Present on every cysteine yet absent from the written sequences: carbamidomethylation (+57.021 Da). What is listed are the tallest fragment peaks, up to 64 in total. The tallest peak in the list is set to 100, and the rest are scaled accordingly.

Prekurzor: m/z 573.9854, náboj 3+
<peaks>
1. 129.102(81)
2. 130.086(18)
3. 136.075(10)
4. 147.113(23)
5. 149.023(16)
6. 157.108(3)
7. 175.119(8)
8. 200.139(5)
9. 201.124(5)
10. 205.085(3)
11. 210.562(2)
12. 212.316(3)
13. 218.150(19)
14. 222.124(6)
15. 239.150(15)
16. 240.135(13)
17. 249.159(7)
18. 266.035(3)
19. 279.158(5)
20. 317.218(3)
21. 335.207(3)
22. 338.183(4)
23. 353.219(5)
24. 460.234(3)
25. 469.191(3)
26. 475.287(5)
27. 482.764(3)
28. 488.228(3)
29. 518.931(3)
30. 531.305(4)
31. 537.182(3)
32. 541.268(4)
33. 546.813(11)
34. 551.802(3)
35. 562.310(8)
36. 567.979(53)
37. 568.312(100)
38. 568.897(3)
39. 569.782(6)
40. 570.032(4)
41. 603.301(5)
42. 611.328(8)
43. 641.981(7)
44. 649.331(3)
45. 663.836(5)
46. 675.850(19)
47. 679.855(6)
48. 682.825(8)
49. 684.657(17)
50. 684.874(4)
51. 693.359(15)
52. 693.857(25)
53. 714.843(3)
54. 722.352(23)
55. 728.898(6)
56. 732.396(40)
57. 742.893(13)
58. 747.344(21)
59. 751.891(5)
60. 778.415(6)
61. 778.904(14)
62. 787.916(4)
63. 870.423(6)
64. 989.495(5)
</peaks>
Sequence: QKLEEKRAFDSAVAK
Posterior probability: 0.99
Formula: C75H126N22O24
Calculated mass: 1718.9315 Da
Matched intensity: 67%
Cleavages seen: 9 of 14
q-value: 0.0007
From protein: MICOS complex subunit MIC60 (IMMT, Q16891)
Species: Homo sapiens
Peak identities: 129.102 (y(1)-H2O), 130.086 (y(1)-NH3), 147.113 (y(1)), 200.139 (y(2)-H2O), 201.124 (y(2)-NH3), 218.150 (y(2)), 239.150 (b(2)-H2O), 240.135 (b(2)-NH3), 317.218 (y(3)), 353.219 (b(3)-NH3), 475.287 (y(5)), 482.764 (y(9)++), 546.813 (y(10)++), 567.979 (p-H2O+++), 568.312 (p-NH3+++), 611.328 (y(11)++), 675.850 (y(12)++), 693.359 (b(12)-H2O++), 693.857 (b(12)-NH3++), 732.396 (y(13)++), 742.893 (b(13)-H2O++), 778.415 (b(14)-H2O++), 778.904 (b(14)-NH3++)

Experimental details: Organisms in this study: Homo sapiens and Mus musculus. The sample was digested using trypsin. Tandem mass spectra were obtained on Q Exactive.